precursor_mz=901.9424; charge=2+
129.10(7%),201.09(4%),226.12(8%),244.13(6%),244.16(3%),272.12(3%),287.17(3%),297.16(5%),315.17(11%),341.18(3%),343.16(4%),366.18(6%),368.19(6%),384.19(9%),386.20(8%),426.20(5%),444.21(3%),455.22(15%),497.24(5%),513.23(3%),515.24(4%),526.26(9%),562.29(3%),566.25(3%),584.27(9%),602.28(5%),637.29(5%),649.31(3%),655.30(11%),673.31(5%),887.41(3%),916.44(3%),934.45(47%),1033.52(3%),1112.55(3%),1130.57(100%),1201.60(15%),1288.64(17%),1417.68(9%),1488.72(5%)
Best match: ATAAAESAPVPSTSGSSSPK [near certain]
Mods: none | Calculated mass: 1801.8694 Da | Precursor mass error: +0.5 ppm | From protein: H15 domain-containing protein (100120749, A0A7M7GBZ1) | Position in protein: 5-24 | Observed mass: 1801.870 Da
Annotation: y1-H2O = 129.10; AE internal = 201.09; b3-H2O = 226.12; b3 = 244.13; y2 = 244.16; AAE internal = 272.12; a4 = 287.17; b4-H2O = 297.16; b4 = 315.17; AAAE internal = 343.16; b5-H2O = 368.19; b5 = 386.20; b6-H2O = 497.24; b6 = 515.24; y6 = 562.29; b7-H2O = 584.27; b7 = 602.28; y7 = 649.31; b8-H2O = 655.30; b8 = 673.31; y10-H2O = 916.44; y10 = 934.45; y11 = 1033.52; y12-H2O = 1112.55; y12 = 1130.57; y13 = 1201.60; y14 = 1288.64; y15 = 1417.68; y16 = 1488.72

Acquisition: The biological material was derived from Nasonia vitripennis. Tissues crushed in liquid nitrogen, lysed in PBS with 0.1% SDS and protease inhibitors; 15 µg short-run SDS-PAGE, single band in-gel reduced, alkylated, trypsin-digested; label-free nanoLC-MS/MS on Q Exactive HF. Protein digestion was performed with trypsin. MS used: Q Exactive HF.